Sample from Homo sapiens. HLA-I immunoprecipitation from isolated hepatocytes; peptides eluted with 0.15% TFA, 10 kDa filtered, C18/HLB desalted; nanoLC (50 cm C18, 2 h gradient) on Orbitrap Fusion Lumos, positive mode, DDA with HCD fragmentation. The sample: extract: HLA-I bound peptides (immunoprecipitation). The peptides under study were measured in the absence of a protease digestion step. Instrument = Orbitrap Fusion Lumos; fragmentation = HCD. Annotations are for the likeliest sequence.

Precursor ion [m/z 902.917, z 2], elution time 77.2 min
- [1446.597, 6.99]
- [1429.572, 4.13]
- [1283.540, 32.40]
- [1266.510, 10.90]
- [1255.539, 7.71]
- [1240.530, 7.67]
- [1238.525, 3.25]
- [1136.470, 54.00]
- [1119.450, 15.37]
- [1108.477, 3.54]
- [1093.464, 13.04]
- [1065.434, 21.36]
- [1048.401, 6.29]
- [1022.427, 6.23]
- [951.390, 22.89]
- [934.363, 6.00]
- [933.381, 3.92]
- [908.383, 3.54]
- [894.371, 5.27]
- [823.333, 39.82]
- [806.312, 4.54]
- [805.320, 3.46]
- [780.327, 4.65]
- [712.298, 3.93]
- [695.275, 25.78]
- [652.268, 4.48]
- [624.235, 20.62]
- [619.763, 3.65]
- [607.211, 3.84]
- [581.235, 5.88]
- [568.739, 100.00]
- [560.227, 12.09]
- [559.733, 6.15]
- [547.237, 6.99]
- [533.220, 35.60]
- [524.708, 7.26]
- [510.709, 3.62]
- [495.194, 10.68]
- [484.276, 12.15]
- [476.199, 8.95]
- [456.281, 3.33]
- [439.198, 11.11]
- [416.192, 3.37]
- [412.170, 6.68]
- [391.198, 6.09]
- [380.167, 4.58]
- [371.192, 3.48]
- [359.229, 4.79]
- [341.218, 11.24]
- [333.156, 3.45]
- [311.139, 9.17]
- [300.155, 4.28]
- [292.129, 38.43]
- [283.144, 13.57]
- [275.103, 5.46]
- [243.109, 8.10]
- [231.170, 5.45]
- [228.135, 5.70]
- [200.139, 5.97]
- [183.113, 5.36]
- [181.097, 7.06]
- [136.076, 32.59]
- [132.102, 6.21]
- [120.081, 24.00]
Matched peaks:
581.235 b5
951.390 b8
476.199 b8++
1022.427 b9
228.135 y2-H2O
933.381 b8-H2O
934.363 b8-NH3
120.081 immonium F
136.076 immonium Y
ID: QHDEAQQNAFYQVLN
How sure: 40%
Other candidates: QHDEAQNQAFYQVLN, probability 20%; none of these, probability 40%
These differ by one swap of neighbours.